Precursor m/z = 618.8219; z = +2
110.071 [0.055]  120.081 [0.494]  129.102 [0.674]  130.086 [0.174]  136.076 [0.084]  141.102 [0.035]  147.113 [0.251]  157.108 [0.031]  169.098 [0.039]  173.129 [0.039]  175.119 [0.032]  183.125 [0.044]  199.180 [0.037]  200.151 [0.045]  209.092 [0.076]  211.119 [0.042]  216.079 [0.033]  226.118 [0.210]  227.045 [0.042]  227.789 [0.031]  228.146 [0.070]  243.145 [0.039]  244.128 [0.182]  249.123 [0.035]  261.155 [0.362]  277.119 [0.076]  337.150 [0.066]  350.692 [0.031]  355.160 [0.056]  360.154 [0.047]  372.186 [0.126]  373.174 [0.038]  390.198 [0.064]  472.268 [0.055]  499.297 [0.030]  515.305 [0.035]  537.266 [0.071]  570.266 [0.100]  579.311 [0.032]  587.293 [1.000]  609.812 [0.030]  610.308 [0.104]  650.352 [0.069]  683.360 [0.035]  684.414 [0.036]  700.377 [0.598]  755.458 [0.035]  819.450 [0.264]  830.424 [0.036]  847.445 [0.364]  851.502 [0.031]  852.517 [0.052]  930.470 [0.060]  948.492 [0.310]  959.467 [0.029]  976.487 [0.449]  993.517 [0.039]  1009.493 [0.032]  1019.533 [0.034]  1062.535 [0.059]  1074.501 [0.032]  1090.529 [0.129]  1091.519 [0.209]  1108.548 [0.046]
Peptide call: RAPFDLFENK
Est. probability: 99%
Lower-ranked matches: n/a
PTMs: none; Precursor mass error: -0.5 ppm; Intensity explained: 81%; Bond coverage: 7 of 9; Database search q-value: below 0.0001; Protein's organism: Mus musculus; Measured neutral mass: 1235.629 Da; Order not shown by the fragments: R1-A2, P3-F4
What each peak is:
* 120.081 = Imm-F
* 129.102 = y1-H2O
* 130.086 = y1-NH3
* 141.102 = internal AP-CO
* 147.113 = y1
* 169.098 = internal AP
* 200.151 = a2
* 211.119 = b2-NH3
* 228.146 = b2
* 243.145 = y2-H2O
* 244.128 = y2-NH3
* 249.123 = internal FE-CO
* 261.155 = y2
* 277.119 = internal FE
* 350.692 = b6 2+
* 360.154 = internal PFD
* 372.186 = y3-H2O
* 373.174 = y3-NH3
* 390.198 = y3
* 472.268 = b4
* 537.266 = y4
* 570.266 = b5-NH3
* 587.293 = b5
* 609.812 = precursor-H2O 2+
* 610.308 = precursor-NH3 2+
* 650.352 = y5
* 700.377 = b6
* 819.450 = a7
* 830.424 = b7-NH3
* 847.445 = b7
* 948.492 = a8
* 959.467 = b8-NH3
* 976.487 = b8
* 1009.493 = y8
* 1062.535 = a9
* 1090.529 = b9

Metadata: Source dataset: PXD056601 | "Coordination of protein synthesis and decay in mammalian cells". The sample material stems from Mus musculus. Cleavage enzyme: trypsin. These are HCD spectra acquired on Orbitrap Exploris 480.